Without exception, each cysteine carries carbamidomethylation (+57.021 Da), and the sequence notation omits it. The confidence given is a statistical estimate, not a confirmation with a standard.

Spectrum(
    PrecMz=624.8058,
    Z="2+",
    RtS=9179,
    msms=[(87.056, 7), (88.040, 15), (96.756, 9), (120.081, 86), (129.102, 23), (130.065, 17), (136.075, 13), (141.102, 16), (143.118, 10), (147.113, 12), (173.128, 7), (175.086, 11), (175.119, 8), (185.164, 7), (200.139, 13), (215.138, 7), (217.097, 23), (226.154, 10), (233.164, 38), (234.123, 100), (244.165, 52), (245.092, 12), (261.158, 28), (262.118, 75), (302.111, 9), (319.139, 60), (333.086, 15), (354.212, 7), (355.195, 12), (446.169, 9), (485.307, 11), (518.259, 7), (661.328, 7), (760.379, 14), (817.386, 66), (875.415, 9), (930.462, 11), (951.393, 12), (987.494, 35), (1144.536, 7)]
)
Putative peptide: NFGIGCDIQPK
Probability correct: 0.99
Mods: only the fixed ones; Matched intensity: 70%; Cleavages seen: 6 of 10; Protein: 60S ribosomal protein L7a (TRIADDRAFT_37190, B3RP05); Neutral mass: 1247.597 Da
Labelled peaks:
  87.056 a1
  88.040 imm(D)
  120.081 imm(F)
  129.102 y1-H2O
  147.113 y1
  226.154 y2-H2O
  234.123 a2
  244.165 y2
  245.092 b2-NH3
  262.118 b2
  302.111 b3-NH3
  319.139 b3
  333.086 internal GCD
  354.212 y3-H2O
  355.195 y3-NH3
  446.169 internal IGCD
  485.307 y4
  817.386 y7
  930.462 y8
  987.494 y9

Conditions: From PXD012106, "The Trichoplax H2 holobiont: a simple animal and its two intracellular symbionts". Sample source (organism): Trichoplax sp. H2. Sample details: material: whole animals. Proteins were digested with trypsin. Acquisition details: instrument Q Exactive, fragmentation HCD.